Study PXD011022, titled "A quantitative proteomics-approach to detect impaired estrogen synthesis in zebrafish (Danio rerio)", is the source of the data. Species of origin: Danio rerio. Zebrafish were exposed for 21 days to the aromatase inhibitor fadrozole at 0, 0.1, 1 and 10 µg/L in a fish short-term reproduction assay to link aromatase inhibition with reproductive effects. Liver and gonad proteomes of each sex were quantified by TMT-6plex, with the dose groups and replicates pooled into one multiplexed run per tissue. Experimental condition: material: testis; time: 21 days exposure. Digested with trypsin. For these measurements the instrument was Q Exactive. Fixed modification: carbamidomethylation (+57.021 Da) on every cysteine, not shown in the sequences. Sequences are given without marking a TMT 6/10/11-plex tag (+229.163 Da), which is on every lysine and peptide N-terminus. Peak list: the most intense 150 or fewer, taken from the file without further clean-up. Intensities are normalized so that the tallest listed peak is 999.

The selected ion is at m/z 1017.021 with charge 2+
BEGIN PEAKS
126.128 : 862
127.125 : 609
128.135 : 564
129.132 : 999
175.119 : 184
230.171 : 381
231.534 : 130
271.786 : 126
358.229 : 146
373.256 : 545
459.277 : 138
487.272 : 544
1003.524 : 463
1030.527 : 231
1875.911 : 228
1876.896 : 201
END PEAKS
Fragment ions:
y(1) +R: 175.119
y(3) +VV: 373.256
y(9): 1003.524
b(1) +Q: 358.229
b(2) +E: 487.272
b(7): 1030.527
a(2): 459.277
whole tag: 230.171
tag reporter: 126.128
tag reporter: 127.125
tag reporter: 128.135
tag reporter: 129.132
Best candidate: QEVTLDDLSSMPDVVR, 90%
Elemental formula: C83[13C]4H146N21[15N]O31S; Monoisotopic mass: 2032.0350 Da; Explained intensity: 89%; Bonds covered: 5 of 15; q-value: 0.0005; Taxon: Danio rerio; Neutral mass: 2032.027 Da